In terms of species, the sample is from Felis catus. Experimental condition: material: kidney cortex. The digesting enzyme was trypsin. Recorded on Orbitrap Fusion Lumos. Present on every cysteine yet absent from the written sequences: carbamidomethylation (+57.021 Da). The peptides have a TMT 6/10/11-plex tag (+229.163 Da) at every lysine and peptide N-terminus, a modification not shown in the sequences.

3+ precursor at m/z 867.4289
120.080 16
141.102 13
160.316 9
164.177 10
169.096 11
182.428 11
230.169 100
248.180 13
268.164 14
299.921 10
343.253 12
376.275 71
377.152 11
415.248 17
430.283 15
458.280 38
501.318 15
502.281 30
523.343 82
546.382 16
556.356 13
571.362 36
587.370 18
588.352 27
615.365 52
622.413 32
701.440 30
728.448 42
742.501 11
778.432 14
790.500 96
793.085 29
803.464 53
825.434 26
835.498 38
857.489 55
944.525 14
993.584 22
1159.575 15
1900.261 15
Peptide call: ANSILESCNM[Oxidation]DSNEPAVFK (confident)
PTMs: oxidation on M10; Formula: C104[13C]8H180N26[15N]2O38S2; Calculated mass: 2599.2664 Da; Mass error: -0.6 ppm; Share of listed intensity explained: 58%
Peak assignments: immonium F at 120.080, internal PA-CO at 141.102, internal PA at 169.096, cleaved tag at 230.169, internal PAV at 268.164, y_1 at 376.275, b_2 at 415.248, b_3 at 502.281, y_2 at 523.343, a_4 at 587.370, b_4 at 615.365, y_3 at 622.413, b_5 at 728.448, y_5 at 790.500, b_6 at 857.489, b_7 at 944.525